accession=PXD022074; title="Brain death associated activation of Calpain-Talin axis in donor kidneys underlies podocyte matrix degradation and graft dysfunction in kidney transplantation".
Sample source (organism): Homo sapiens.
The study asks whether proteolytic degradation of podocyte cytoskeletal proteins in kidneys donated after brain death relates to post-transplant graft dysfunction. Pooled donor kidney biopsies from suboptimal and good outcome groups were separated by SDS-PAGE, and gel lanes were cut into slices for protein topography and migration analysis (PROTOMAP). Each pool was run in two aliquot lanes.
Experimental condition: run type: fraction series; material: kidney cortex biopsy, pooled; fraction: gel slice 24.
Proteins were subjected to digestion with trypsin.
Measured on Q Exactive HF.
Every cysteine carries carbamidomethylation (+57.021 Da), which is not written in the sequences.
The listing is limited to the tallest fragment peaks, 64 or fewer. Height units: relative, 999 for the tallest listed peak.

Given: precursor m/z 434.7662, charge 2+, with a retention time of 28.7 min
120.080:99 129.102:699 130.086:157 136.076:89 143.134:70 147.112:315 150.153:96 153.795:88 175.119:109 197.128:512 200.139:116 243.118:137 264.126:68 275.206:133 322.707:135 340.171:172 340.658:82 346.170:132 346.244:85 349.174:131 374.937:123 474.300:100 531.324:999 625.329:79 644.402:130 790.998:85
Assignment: [Gln->pyro-Glu]-QIIGQAKK 99%
Modified residues: cyclisation to pyroglutamate on the N-terminus
Monoisotopic mass: 867.5178 Da
Intensity explained: 68%
Backbone bonds with an ion: 6 of 7
Organism: Homo sapiens
Precursor neutral mass: 867.518 Da
Order taken from the database: Q1-I2
Annotation: y1-18 at 129.102; y1-17 at 130.086; y1 at 147.112; a2 at 197.128; int(AK) at 200.139; y2 at 275.206; y6^2+ at 322.707; y3 at 346.244; y4 at 474.300; y5 at 531.324; y6 at 644.402